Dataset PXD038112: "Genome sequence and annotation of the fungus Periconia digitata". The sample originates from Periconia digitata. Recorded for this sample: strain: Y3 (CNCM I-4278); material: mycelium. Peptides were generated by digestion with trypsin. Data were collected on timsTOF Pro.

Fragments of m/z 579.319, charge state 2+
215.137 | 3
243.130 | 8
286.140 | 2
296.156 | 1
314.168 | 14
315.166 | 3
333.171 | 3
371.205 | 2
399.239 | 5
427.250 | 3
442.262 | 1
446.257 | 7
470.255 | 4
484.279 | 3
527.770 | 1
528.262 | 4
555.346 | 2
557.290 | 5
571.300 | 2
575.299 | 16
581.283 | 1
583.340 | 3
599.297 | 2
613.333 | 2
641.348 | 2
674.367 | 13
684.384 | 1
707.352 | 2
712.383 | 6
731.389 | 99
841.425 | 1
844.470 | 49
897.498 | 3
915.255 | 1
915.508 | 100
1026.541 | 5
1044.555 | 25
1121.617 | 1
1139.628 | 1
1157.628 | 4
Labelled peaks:
333.171 y3 +EGK
446.257 y4 +L
575.299 y5 +E
674.367 y6 +V
731.389 y7 +G
844.470 y8 +L
915.508 y9 +A
1044.555 y10 +E
243.130 b2 +LE
314.168 b3 +A
427.250 b4 +L
583.340 b6 +GV
712.383 b7 +E
315.166 y3-H2O
557.290 y5-H2O
897.498 y9-H2O
1026.541 y10-H2O
296.156 b3-H2O
215.137 a2
555.346 a6
684.384 a7
1157.628 parent
286.140 internal GVE
Call: LEALGVELEGK, 99%
Theoretical neutral mass: 1156.6340 Da
Bond coverage: 8 of 10
Source protein: Uncharacterized protein (PDIGIT_LOCUS12450, A0A9W4UQT6)
Observed mass: 1156.623 Da
Order not fixed by the main ion series: E9-K11